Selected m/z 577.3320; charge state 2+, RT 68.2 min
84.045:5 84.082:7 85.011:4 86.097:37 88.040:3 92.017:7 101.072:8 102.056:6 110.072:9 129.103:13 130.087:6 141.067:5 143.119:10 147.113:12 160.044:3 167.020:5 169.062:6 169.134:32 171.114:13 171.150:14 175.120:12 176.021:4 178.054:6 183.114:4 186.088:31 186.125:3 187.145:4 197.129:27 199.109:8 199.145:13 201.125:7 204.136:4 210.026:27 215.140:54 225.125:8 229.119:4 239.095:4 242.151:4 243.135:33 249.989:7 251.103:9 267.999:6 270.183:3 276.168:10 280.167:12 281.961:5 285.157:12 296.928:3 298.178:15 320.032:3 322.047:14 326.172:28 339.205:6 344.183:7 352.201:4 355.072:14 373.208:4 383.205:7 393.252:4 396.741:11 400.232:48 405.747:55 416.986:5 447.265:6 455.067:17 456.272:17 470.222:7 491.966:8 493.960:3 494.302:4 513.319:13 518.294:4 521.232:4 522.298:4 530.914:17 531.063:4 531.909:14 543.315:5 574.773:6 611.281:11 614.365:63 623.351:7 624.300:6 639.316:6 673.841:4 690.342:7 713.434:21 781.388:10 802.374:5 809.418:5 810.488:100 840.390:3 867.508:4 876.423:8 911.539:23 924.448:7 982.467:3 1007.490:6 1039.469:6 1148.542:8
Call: EITPVTIPQR
Estimated probability: 99%
Monoisotopic mass: 1152.6503 Da
Bonds covered: 7 of 9
Residues whose order the peaks leave open: E1-I2, P8-Q9
Explained peaks: 810.488 [y7], 614.365 [y5], 405.747 [y7(2+)], 215.140 [a2], 400.232 [y3], 86.097 [immonium L/I], 243.135 [b2], 169.134 [internal PV-CO], 326.172 [b3-H2O], 197.129 [internal PV], 911.539 [y8], 713.434 [y6], 456.272 [y8(2+)], 298.178 [internal TPV], 171.114 [internal TP-CO], 513.319 [y4], 175.120 [y1], 280.167 [internal TPV-H2O], 396.741 [y7-H2O(2+)], 225.125 [b2-H2O], 101.072 [immonium Q], 199.109 [internal TP], 201.125 [internal VT], 344.183 [b3], 383.205 [y3-NH3], 102.056 [a1], 339.205 [internal IPQ], 447.265 [y8-H2O(2+)], 84.045 [immonium E-H2O], 183.114 [internal VT-H2O], 522.298 [b5-H2O]
Probable second peptide in the scan: ANVVVVGSQWGDEGKGK [z=3] - 147.113 [y1], 186.088 [b2], 204.136 [y2], 285.157 [b3], 518.294 [y5], 690.342 [y7], 876.423 [y8], 1148.542 [y11]

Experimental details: Digestion was done with trypsin. Instrument: Q Exactive.